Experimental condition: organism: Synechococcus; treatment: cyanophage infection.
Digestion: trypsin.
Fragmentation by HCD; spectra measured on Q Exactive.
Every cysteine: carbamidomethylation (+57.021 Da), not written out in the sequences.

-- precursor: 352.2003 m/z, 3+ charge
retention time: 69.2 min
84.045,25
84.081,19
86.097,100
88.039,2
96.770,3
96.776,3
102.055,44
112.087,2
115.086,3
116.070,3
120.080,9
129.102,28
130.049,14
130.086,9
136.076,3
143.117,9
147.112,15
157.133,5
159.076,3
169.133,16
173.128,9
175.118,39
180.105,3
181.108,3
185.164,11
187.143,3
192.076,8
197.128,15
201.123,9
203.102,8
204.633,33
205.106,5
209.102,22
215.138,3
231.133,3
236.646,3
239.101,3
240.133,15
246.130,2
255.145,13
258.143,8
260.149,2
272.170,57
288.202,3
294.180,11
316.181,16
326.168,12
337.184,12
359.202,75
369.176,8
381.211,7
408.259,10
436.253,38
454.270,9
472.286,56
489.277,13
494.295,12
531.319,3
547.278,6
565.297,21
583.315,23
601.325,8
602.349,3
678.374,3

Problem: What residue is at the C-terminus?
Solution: Arginine (R).

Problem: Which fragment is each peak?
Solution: y1 = 175.118, y2 = 272.170, y3 = 359.202, y3++ = 180.105, y4 = 472.286, y4++ = 236.646, y5 = 601.325, b2 = 258.143, y2-NH3 = 255.145, b2-H2O = 240.133, b3-H2O = 337.184, b4-H2O = 436.253, b5-H2O = 565.297, b6-H2O = 678.374, a1 = 102.055, internal-PV-CO = 169.133, internal-LS-CO = 173.128, internal-PV = 197.128, internal-LS = 201.123, internal-PVE = 326.168, imm. E-H2O = 84.045, imm. K-NH3 = 84.081, imm. L/I = 86.097, imm. R-NH3 = 112.087

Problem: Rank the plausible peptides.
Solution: EKPVELSPR [99%]